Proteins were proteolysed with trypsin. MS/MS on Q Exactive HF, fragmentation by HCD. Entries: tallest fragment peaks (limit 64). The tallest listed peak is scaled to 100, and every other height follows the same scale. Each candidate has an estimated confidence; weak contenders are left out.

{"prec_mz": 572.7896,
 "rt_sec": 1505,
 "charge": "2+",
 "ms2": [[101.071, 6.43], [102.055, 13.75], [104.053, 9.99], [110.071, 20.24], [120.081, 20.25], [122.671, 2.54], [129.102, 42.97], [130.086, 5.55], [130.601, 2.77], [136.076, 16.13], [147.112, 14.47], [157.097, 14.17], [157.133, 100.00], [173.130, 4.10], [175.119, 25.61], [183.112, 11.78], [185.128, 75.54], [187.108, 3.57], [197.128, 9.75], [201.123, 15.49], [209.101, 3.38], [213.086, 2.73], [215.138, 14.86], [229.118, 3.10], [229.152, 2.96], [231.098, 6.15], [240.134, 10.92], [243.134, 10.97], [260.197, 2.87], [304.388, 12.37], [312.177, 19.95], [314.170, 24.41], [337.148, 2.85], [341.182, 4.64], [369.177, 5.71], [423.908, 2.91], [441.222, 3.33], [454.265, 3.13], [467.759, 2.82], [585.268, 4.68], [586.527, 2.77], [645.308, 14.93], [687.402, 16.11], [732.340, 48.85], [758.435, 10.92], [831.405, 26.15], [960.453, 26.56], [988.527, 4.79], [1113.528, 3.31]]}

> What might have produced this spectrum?
ALEVSGFEHR [0.99]

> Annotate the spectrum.
* 175.119 = y1
* 312.177 = y2
* 441.222 = y3
* 645.308 = y5
* 732.340 = y6
* 831.405 = y7
* 960.453 = y8
* 185.128 = b2
* 314.170 = b3
* 157.133 = a2
* 187.108 = int. VS
* 201.123 = int. EV-CO
* 215.138 = int. LE-CO
* 229.118 = int. EV
* 243.134 = int. LE
* 102.055 = imm E
* 110.071 = imm H
* 120.081 = imm F

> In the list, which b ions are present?
b2 and b3.

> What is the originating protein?
ATP synthase subunit beta (PCOR1329_LOCUS64406, A0ABN9W8K3, Prorocentrum cordatum), residues 103 to 112; it is shared, with other genes numbering 1.